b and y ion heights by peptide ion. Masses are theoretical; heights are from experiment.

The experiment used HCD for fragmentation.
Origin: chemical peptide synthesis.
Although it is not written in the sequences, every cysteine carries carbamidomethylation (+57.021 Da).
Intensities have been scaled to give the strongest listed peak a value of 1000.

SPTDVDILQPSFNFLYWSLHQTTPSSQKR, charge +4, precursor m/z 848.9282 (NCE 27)
[175.119,62] = y1
[185.092,106] = b2
[216.140,14] = y3++
[286.140,10] = b3
[351.698,49] = y6++
[401.167,104] = b4
[402.222,14] = y7++
[500.235,128] = b5
[516.775,14] = y9++
[585.305,67] = y10++
[611.320,40] = y15+++
[615.262,223] = b6
[641.847,59] = y11++
[660.343,31] = y16+++
[685.363,143] = y12++
[698.357,33] = y17+++
[702.389,205] = y6
[728.346,794] = b7
[747.380,44] = y18+++
[776.390,39] = y19+++
[778.402,322] = y13++
[808.741,979] = y20+++
[841.430,429] = b8
[851.428,53] = y21+++
[859.934,513] = y14++
[904.485,71] = y8
[916.476,344] = y15++
[969.489,356] = b9
[990.010,187] = y16++
[1032.543,66] = y9
[1047.032,242] = y17++
[1120.566,169] = y18++
[1153.573,29] = b11
[1164.082,77] = y19++
[1169.602,82] = y10
[1212.608,1000] = y20++
[1276.638,39] = y21++

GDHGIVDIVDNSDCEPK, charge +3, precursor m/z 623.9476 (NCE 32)
[147.113,48] = y1
[187.108,22] = y3++
[244.166,501] = y2
[310.115,78] = b3
[347.661,67] = b7++
[367.136,157] = b4
[373.208,35] = y3
[404.203,74] = b8++
[425.174,6] = y7++
[453.738,6] = b9++
[480.220,245] = b5
[482.687,6] = y8++
[533.239,211] = y4
[579.289,176] = b6
[611.789,8] = b12++
[648.266,165] = y5
[694.315,1000] = b7
[735.298,247] = y6
[807.400,832] = b8
[849.341,275] = y7
[906.468,82] = b9
[964.368,657] = y8
[1021.495,48] = b10
[1063.436,103] = y9

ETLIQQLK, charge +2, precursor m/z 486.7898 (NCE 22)
[147.113,196] = y1
[231.098,129] = b2
[260.197,147] = y2
[315.203,103] = y5++
[344.182,67] = b3
[371.745,219] = y6++
[388.255,274] = y3
[422.269,42] = y7++
[457.266,33] = b4
[516.314,1000] = y4
[629.398,481] = y5
[742.482,302] = y6
[826.467,13] = b7
[843.530,10] = y7